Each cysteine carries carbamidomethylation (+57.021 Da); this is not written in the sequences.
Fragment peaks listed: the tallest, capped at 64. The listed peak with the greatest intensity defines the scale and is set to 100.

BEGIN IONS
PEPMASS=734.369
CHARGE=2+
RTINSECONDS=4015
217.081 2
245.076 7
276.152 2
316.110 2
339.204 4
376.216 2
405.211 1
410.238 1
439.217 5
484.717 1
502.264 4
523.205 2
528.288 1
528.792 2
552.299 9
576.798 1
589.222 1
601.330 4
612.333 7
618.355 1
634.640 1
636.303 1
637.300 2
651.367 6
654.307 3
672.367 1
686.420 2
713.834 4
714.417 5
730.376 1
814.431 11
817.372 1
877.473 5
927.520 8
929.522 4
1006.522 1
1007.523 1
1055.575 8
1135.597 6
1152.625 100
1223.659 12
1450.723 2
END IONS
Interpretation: DEAPQLYVLYEK
Assignment confidence: 99%
Other possibilities: nothing close
Modified residues: none
Formula: C68H102N14O22
Monoisotopic mass: 1466.7293 Da
Intensity explained: 86%
Cleavages seen: 9 of 11
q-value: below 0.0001
Source protein: Sialidase-1 (NEU1, A6BMK7)
Residues: 384-395
Residues the ladder does not order: D1-E2, E11-K12
Assignments: 276.15 y2, 439.22 y3, 552.30 y4, 651.37 y5, 814.43 y6, 927.52 y7, 1055.58 y8, 528.29 y8(2+), 1152.63 y9, 1223.66 y10, 612.33 y10(2+), 245.08 b2, 316.11 b3, 654.31 b6, 817.37 b7, 1135.60 y9-NH3, 523.21 b5-H2O, 636.30 b6-H2O, 217.08 a2, 405.21 internal QLY, 410.24 internal APQL, 502.26 internal PQLY, 601.33 internal PQLYV, 714.42 internal PQLYVL, 528.79 y8(2+) isotope

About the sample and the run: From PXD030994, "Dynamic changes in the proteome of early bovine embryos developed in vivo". Material from Bos taurus was analysed. Proteins were proteolysed with trypsin. Recorded on timsTOF Pro.